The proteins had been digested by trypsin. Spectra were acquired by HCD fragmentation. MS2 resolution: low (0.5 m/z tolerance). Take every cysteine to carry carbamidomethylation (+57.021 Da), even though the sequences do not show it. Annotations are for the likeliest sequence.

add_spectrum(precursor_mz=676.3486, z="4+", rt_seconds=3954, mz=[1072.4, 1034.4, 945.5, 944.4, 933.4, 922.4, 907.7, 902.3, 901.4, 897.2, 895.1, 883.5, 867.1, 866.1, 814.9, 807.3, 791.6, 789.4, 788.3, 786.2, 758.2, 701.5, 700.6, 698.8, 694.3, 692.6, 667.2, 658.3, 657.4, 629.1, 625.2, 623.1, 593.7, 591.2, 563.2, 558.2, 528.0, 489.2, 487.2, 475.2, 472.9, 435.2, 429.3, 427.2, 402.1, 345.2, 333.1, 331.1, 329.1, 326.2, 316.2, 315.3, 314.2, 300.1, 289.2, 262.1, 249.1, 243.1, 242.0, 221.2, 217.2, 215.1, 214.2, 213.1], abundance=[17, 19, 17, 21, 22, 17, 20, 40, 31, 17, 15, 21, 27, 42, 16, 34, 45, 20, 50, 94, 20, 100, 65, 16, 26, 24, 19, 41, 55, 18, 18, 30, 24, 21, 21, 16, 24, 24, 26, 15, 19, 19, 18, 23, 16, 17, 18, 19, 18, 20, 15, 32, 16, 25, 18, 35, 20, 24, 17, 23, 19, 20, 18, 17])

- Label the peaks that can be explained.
  300.1 → b3
331.1 → y3-17
435.2 → y4
623.1 → y6
657.4 → y13(2+)
694.3 → y7
700.6 → y14(2+)
786.2 → y16(2+)
788.3 → b7
789.4 → b7+i
807.3 → y8
866.1 → y17(2+)
901.4 → b8 or y18(2+)
944.4 → y9
1072.4 → y10

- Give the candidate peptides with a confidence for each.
  VVTPDLYIACGISGAIQHLAGMSNSK
Reliability: secure, 99%

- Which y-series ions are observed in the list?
  y4, y6, y7, y8, y9, y10, y13, y14, y16 and y17.

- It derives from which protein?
  Electron transfer flavoprotein subunit alpha (etfA, P94551), residues 257 to 282.

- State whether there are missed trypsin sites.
  There are none.

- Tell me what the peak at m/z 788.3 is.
  m/z 788.3 is identified as b7, representing the first 7 residues (VVTPDLY), charge 1+.